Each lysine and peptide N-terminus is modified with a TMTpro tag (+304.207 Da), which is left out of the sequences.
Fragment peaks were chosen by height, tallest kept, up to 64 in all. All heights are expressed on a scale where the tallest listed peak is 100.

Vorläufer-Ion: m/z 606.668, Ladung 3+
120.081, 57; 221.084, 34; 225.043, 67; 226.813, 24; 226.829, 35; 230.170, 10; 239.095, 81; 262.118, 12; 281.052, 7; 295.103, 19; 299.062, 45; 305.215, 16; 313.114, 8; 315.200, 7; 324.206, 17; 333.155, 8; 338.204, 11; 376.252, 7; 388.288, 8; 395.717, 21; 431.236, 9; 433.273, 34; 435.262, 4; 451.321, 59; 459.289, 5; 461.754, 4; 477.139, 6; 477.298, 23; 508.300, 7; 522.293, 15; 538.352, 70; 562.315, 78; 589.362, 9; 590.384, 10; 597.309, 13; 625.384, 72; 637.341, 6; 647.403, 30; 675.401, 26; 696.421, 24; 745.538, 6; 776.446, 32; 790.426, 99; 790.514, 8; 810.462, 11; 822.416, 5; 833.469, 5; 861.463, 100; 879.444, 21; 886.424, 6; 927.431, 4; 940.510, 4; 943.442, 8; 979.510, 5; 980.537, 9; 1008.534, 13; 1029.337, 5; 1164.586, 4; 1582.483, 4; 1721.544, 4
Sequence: QEIDAFNASSK
Probability correct: 99%
Close rivals: none found
Modifications: only the fixed ones | Chemical formula: C67[13C]14H130N16[15N]4O26 | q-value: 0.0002 | Species: Bdellovibrio bacteriovorus | Measured neutral mass: 1816.982 Da | Order not shown by the fragments: none
Assignments:
451.321 y1
538.352 y2
625.384 y3
696.421 y4
810.462 y5
433.273 b1
562.315 b2
675.401 b3
790.426 b4
861.463 b5
1008.534 b6
940.510 y6-NH3
647.403 a3
833.469 a5
980.537 a6
262.118 internal FN
333.155 internal AFN
120.081 imm(F)
305.215 intact tag
Likely co-fragmented peptide: ATLGEVGNAEHM[+15.9949]LR (3+), giving b2 477.298, b3 590.384, b5 776.446, y7 886.424, y8 943.442

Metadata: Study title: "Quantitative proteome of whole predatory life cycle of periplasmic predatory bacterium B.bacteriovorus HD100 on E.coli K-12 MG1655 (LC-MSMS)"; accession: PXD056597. The sample analysed here came from Bdellovibrio bacteriovorus HD100. The sample: strain: HD100 and K-12 MG1655; material: cell pellet; genotype: wild type; medium: Ca/HEPES buffer. Digestion: trypsin. Instrument = Orbitrap Fusion Lumos.